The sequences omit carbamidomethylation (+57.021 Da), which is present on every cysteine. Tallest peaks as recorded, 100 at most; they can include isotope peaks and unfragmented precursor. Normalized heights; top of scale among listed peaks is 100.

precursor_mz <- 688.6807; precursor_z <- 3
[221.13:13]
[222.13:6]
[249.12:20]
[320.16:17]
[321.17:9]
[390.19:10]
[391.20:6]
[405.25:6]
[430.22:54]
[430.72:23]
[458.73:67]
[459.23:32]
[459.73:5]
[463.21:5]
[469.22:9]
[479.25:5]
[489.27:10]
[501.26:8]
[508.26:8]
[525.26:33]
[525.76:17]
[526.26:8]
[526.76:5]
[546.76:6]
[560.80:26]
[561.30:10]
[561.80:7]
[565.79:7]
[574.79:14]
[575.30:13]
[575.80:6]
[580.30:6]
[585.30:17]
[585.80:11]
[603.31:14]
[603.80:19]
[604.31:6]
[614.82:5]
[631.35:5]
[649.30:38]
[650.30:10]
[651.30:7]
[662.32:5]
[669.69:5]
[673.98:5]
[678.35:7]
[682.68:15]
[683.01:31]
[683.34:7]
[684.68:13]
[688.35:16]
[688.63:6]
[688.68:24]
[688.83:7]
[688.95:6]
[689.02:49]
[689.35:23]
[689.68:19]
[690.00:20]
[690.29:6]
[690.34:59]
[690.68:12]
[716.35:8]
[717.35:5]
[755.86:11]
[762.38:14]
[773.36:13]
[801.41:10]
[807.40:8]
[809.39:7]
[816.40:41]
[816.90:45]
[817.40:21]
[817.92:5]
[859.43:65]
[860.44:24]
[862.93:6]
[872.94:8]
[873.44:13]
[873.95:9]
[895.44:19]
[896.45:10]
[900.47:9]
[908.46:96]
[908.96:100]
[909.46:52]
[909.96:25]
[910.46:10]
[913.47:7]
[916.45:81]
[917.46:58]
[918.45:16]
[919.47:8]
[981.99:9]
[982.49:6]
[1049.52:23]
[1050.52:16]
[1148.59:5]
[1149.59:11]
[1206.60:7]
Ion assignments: 390.19 = y3, 489.27 = y4, 649.30 = y5, 762.38 = y6, 859.43 = y7, 430.22 = y7^2, 916.45 = y8, 458.73 = y8^2, 508.26 = y9^2, 585.30 = y11^2, 816.40 = y17^2, 872.94 = y18^2, 908.46 = y19^2, 981.99 = y20^2, 249.12 = b2, 320.16 = b3, 895.44 = b10, 1049.52 = b12, 525.26 = b12^2, 1148.59 = b13, 574.79 = b13^2, 603.31 = b14^2, 662.32 = y14-NH3^2, 690.34 = y15-H2O^2, 807.40 = y17-H2O^2, 565.79 = b13-H2O^2, 221.13 = a2, 682.68 = p-H2O^3, 683.01 = p-NH3^3, 688.68 = p^3, 430.72 = y7^2 isotope, 459.23 = y8^2 isotope, 459.73 = y8^2 2nd isotope, 525.76 = b12^2 isotope, 526.26 = b12^2 2nd isotope, 526.76 = b12^2 3rd isotope, 585.80 = y11^2 isotope, 650.30 = y5 isotope, 651.30 = y5 2nd isotope, 683.34 = p-NH3^3 isotope, 689.02 = p^3 isotope, 689.35 = p^3 2nd isotope, 689.68 = p^3 3rd isotope, 816.90 = y17^2 isotope, 817.40 = y17^2 2nd isotope, 860.44 = y7 isotope, 873.44 = y18^2 isotope, 873.95 = y18^2 2nd isotope, 896.45 = b10 isotope, 908.96 = y19^2 isotope, 909.46 = y19^2 2nd isotope, 909.96 = y19^2 3rd isotope, 917.46 = y8 isotope, 918.45 = y8 2nd isotope, 982.49 = y20^2 isotope, 1050.52 = b12 isotope
Candidate peptides: {"TFAIPHGGGGPGVGPICVNEK": "99%"}
Elemental formula: C91H142N26O27S | Theoretical neutral mass: 2063.0258 Da | Intensity explained: 79% | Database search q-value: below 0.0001

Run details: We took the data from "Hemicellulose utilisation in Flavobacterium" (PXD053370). Biological source: Flavobacterium sp. F52. Experimental condition: strain: DSM2064 (UW101); material: whole cells; medium: minimal A medium with glucose. Proteolysis was carried out with trypsin. For these measurements the instrument was Orbitrap Fusion.